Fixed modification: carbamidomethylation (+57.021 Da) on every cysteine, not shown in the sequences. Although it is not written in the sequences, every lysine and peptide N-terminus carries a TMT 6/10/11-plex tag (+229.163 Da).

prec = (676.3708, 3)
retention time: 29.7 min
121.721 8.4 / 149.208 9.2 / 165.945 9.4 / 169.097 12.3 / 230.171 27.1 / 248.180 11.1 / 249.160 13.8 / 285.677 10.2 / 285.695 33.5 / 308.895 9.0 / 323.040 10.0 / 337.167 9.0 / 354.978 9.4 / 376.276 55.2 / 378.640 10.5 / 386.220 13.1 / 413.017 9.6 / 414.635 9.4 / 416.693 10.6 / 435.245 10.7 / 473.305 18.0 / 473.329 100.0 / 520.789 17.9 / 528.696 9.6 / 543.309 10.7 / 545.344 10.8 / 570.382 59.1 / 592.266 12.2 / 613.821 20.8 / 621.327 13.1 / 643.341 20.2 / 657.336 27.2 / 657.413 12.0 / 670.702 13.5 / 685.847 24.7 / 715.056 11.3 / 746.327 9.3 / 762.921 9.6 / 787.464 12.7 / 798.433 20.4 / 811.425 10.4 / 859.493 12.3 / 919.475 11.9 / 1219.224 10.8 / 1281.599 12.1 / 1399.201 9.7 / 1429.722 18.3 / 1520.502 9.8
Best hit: SRSPGTPAGEGSGSPPK [0.99]
Monoisotopic mass: 2026.0849 Da
Precursor error: +2.8 ppm
Bond coverage: 8 of 16
Protein: Alpha-adducin (Add1, Q9QYC0)
Location: 353-369
Protein's organism: Mus musculus
Measured neutral mass: 2026.091 Da
Order not shown by the fragments: S1-R2, S3-G9, E10-G11
Peak annotations: 376.28 y1; 473.33 y2; 570.38 y3; 285.70 y3^2; 657.41 y4; 473.31 b2; 520.79 b9^2; 613.82 b11^2; 657.34 b12^2; 685.85 b13^2; 543.31 b3-NH3; 798.43 b6-NH3; 169.10 PA internal; 230.17 whole tag

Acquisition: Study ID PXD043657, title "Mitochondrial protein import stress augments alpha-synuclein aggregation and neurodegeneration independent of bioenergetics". Taxon: Mus musculus. Sample details: material: spinal cord, Triton X-100 insoluble fraction; extract: 0.5% Triton X-100 insoluble fraction. enzyme=trypsin. Instrument used: Orbitrap Fusion Lumos.